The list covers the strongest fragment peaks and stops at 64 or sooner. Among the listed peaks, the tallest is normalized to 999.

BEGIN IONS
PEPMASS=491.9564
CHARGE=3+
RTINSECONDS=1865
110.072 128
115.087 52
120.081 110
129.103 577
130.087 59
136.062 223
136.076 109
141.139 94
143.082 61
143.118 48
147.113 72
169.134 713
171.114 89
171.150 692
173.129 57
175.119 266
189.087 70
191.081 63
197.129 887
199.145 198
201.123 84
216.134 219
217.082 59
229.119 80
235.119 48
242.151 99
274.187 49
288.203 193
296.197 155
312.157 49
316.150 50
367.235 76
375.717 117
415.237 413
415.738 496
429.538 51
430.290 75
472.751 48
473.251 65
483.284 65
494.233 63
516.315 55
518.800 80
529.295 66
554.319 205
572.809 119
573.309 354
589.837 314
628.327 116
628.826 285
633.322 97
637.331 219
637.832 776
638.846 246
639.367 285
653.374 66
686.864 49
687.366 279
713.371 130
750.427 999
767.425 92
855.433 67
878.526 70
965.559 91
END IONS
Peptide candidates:
* (+26.02)-VAVAAASKPHVEIR 85%
Calculated monoisotopic mass: 1472.8463 Da; Precursor error: +0.7 ppm; Intensity explained: 40%; Protein's organism: Homo sapiens; Measured neutral mass: 1472.847 Da; Stretches of unproven order: V1-A2, V11-E12
Assignments:
| m/z | ion |
|---|---|
| 110.072 | imm H |
| 169.134 | a2 |
| 175.119 | y1 |
| 197.129 | b2 |
| 242.151 | internal-AVA |
| 288.203 | y2 |
| 296.197 | b3 |
| 367.235 | b4 |
| 375.717 | y6++ |
| 483.284 | y8++ |
| 516.315 | y4 |
| 518.800 | y9++ |
| 554.319 | y10++ |
| 589.837 | y11++ |
| 639.367 | y12++ |
| 653.374 | y5 |
| 750.427 | y6 |
| 878.526 | y7 |
| 965.559 | y8 |

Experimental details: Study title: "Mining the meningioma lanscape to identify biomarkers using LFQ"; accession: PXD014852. The sample was sourced from Homo sapiens. Recorded for this sample: material: brain tumor tissue; clinical group: meningioma. Proteins were cut into peptides with trypsin. Fragment spectra were generated by HCD and measured on Q Exactive.